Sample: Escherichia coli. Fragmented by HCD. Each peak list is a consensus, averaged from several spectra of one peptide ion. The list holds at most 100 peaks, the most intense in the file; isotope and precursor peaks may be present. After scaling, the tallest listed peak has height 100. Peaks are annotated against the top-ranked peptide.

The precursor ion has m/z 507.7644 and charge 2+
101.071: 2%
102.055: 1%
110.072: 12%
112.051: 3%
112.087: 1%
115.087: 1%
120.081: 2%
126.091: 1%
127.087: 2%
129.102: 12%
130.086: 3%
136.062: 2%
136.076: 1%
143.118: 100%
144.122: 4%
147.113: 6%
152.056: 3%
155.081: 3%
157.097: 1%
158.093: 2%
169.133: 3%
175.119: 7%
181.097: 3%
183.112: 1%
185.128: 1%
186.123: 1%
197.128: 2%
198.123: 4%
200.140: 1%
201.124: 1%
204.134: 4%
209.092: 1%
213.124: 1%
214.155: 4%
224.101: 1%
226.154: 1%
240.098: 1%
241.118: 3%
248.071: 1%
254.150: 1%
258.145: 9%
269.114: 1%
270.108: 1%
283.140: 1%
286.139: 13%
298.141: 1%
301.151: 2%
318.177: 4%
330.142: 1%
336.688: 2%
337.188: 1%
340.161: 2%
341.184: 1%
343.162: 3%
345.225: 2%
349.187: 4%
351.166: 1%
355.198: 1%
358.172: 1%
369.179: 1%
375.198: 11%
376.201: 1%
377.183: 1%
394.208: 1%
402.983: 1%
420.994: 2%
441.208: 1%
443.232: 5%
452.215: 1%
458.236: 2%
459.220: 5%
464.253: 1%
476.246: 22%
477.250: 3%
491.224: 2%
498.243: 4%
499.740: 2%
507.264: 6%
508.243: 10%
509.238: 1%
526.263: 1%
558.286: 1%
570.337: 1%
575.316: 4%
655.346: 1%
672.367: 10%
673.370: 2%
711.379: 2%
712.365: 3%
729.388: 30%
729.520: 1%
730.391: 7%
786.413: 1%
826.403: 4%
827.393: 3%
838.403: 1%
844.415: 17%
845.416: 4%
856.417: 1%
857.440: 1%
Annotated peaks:
147.113,y1
204.134,y2
318.177,y3
375.198,y4
476.246,y5
575.316,y6
672.367,y7
336.688,y7++
729.388,y8
844.415,y9
286.139,b2
343.162,b3
129.102,y1-H2O
130.086,y1-NH3
186.123,y2-H2O
301.151,y3-NH3
358.172,y4-NH3
458.236,y5-H2O
459.220,y5-NH3
558.286,y6-NH3
655.346,y7-NH3
711.379,y8-H2O
712.365,y8-NH3
826.403,y9-H2O
827.393,y9-NH3
143.118,a1
258.145,a2
127.087,int(GP-CO)
155.081,int(GP)
169.133,int(PV-CO)
183.112,int(VT-H2O)
197.128,int(PV)
201.124,int(VT)
254.150,int(GPV)
270.108,int(DGP)
330.142,int(TGNG)
355.198,int(GPVT)
369.179,int(DGPV)
526.263,int(PVTGNG)
144.122,a1 13C
337.188,y7++ 13C
376.201,y4 13C
477.250,y5 13C
673.370,y7 13C
730.391,y8 13C
845.416,y9 13C
Ranked matches:
1. (cam)-LDGPVTGNGK - 99%
Formula: C42H71N13O16 | Calculated monoisotopic mass: 1013.5142 Da | Species: Escherichia coli